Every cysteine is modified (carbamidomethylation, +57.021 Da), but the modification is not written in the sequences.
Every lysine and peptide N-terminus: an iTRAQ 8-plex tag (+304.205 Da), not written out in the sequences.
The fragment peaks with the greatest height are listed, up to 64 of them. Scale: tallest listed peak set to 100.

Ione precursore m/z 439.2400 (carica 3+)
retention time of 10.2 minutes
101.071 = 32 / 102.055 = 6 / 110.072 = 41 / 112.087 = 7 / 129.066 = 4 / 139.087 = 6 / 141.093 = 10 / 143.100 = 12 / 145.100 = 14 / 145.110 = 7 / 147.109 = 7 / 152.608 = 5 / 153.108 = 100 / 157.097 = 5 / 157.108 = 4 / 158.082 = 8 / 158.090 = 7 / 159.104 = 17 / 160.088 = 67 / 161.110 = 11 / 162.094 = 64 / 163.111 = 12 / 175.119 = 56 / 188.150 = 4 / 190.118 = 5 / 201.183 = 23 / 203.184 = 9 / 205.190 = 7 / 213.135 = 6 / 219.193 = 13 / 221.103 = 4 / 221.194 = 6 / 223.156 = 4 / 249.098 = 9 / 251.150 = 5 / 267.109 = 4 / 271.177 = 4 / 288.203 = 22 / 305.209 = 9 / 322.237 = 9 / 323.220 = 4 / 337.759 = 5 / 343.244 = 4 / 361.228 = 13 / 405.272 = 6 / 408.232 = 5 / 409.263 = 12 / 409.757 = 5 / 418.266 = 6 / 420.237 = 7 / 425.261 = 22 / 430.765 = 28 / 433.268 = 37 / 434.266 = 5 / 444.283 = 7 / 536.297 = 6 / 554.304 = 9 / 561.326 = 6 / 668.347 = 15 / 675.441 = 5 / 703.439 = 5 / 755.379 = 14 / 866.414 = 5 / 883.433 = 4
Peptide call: QQSNEHLR, firm, 99%
Modified residues: only the fixed ones; Formula: C47[13C]7H90N19[15N]O18; Theoretical neutral mass: 1314.6947 Da; Precursor error: +2.6 ppm; Intensity explained: 36%; Observed mass: 1314.698 Da; Order not fixed by the main ion series: none
Peak labels: imm Q 101.071, imm E 102.055, imm H 110.072, imm R-NH3 112.087, y1-H2O 157.108, y1-NH3 158.090, y1 175.119, y3++ 213.135, y2-NH3 271.177, y2 288.203, a1 405.272, y3-NH3 408.232, y3 425.261, b1 433.268, y4-H2O 536.297, y4 554.304, b2 561.326, y5 668.347, y6 755.379, y7-NH3 866.414, y7 883.433

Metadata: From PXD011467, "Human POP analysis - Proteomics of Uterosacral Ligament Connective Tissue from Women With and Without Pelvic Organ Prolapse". The sample analysed here came from Homo sapiens. Sample details: material: uterosacral ligament connective tissue. Proteolysis: trypsin. Mass spectrometer used: Q Exactive.